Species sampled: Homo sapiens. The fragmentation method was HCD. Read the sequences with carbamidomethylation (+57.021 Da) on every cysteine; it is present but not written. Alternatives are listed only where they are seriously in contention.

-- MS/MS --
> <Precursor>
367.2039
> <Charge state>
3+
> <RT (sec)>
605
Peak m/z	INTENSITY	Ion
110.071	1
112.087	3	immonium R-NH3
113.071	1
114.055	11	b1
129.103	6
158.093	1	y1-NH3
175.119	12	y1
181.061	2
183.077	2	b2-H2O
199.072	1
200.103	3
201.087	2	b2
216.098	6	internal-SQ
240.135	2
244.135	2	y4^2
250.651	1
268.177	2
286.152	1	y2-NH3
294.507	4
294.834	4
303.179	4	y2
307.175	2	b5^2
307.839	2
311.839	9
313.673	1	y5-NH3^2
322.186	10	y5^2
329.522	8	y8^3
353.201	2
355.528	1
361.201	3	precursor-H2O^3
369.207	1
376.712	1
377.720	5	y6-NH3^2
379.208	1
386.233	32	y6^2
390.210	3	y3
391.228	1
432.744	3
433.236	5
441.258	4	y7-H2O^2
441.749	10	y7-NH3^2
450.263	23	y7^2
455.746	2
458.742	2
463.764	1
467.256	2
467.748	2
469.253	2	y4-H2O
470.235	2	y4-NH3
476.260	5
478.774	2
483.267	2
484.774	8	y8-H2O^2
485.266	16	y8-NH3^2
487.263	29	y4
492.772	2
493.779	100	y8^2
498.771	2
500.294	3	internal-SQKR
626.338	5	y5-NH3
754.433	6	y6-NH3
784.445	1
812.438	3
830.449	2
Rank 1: [Acetyl]-ASQKRPSQR (very high)
Mods: acetylation on the N-terminus; Chemical formula: C44H78N18O15; Monoisotopic mass: 1098.5894 Da; Mass error: +0.4 ppm; Matched intensity: 79%; Backbone bonds with an ion: 8 of 8; Source protein: Myelin basic protein (MBP, P02686); Species: Homo sapiens; Measured neutral mass: 1098.590 Da